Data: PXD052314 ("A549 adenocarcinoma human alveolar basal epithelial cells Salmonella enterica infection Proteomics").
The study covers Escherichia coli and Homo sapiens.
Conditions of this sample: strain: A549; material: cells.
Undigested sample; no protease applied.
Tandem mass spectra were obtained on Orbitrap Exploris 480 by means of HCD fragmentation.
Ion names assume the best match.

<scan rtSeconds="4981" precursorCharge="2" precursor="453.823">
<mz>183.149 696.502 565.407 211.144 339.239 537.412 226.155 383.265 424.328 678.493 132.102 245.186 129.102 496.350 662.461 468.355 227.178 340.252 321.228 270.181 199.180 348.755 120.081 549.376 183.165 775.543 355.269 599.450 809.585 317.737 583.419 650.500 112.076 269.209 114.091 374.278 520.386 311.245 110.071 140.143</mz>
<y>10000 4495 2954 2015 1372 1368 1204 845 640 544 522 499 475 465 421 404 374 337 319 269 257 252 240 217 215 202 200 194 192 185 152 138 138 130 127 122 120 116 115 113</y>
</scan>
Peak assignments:
  132.102 y1
  245.186 y2
  599.450 y5
  696.502 y6
  348.755 y6++
  809.585 y7
  211.144 b2
  549.376 b5
  662.461 b6
  775.543 b7
  114.091 y1-H2O
  183.149 a2
  226.155 int(PK)
  339.239 int(IPK)
  355.269 int(KLL)
  468.355 int(KLLL)
  565.407 int(PKLLL)
Assignment: PIPKLLLL
Reliability: strong
Calculated monoisotopic mass: 905.6314 Da
Explained intensity: 77%
Organism: Homo sapiens
Neutral mass: 905.631 Da